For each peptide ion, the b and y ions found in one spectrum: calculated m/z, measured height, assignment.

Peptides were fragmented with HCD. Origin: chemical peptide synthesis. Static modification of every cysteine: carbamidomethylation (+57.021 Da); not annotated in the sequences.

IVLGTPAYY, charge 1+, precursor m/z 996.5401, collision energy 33
{182.081, 0.04} y1
{213.160, 0.36} b2
{326.244, 0.06} b3
{345.145, 0.78} y2
{383.265, 0.06} b4
{416.182, 0.06} y3
{484.313, 0.06} b5
{513.234, 1.00} y4
{614.282, 0.08} y5
{652.403, 0.02} b7
{784.388, 0.02} y7

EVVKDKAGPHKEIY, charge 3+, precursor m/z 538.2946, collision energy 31
{182.081, 1.00} y1
{229.118, 0.42} b2
{295.165, 0.15} y2
{328.187, 0.05} b3
{393.711, 0.12} y6++
{422.222, 0.09} y7++
{457.740, 0.06} y8++
{531.291, 0.08} b10++
{552.303, 0.08} y4
{579.301, 0.15} y10++
{595.338, 0.17} b11++
{643.349, 0.47} y11++
{659.859, 0.37} b12++
{689.362, 0.07} y5
{692.883, 0.70} y12++
{716.401, 0.37} b13++
{786.414, 0.06} y6
{843.436, 0.09} y7
{914.473, 0.06} y8

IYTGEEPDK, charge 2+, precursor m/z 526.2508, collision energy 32
{147.113, 0.04} y1
{262.140, 0.03} y2
{277.155, 0.18} b2
{359.193, 0.51} y3
{378.202, 0.02} b3
{488.235, 0.09} y4
{617.278, 0.03} y5
{674.299, 0.22} y6
{775.347, 1.00} y7
{938.410, 0.31} y8

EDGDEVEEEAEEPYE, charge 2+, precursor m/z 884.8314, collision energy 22
{148.060, 0.06} y1
{302.098, 0.01} b3
{311.124, 0.14} y2
{408.177, 1.00} y3
{417.125, 0.02} b4
{537.219, 0.12} y4
{546.168, 0.02} b5
{645.236, 0.08} b6
{666.262, 0.03} y5
{737.299, 0.08} y6
{774.279, 0.09} b7
{903.321, 0.09} b8
{995.384, 0.04} y8
{1032.364, 0.11} b9
{1103.401, 0.10} b10
{1124.427, 0.04} y9
{1232.444, 0.12} b11
{1361.486, 0.33} b12
{1458.539, 0.01} b13